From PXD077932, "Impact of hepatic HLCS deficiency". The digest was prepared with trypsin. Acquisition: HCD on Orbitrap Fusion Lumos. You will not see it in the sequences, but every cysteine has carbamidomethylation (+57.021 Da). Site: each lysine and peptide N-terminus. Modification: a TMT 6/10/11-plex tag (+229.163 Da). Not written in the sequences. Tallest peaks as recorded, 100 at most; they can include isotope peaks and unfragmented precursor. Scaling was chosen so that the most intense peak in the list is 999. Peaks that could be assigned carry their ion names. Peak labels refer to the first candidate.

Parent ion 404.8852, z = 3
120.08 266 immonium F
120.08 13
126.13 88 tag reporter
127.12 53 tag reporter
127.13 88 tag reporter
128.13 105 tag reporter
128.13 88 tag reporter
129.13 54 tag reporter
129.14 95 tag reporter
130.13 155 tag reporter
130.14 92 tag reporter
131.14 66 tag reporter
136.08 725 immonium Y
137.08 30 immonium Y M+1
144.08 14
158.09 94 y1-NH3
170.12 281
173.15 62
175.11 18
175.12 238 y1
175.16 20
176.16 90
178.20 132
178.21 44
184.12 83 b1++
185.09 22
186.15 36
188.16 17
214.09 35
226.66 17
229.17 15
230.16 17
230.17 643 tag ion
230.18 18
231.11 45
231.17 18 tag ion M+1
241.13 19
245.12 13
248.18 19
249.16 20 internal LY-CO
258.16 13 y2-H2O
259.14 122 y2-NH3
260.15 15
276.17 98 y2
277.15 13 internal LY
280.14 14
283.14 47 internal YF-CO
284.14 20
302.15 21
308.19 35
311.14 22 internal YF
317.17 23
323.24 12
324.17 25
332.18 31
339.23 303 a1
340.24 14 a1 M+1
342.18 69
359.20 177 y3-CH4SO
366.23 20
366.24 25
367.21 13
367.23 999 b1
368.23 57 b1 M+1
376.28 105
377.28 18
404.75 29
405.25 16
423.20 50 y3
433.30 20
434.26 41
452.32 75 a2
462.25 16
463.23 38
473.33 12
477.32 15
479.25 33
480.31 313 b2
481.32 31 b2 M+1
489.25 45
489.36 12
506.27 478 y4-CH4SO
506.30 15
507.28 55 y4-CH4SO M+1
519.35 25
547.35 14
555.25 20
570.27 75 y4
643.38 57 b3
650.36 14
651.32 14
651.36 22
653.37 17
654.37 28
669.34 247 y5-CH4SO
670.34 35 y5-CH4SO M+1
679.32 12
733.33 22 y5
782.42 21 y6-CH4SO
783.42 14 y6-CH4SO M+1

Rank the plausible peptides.
HLYFM(ox)TR
Match confidence: 0.98
Next best: none found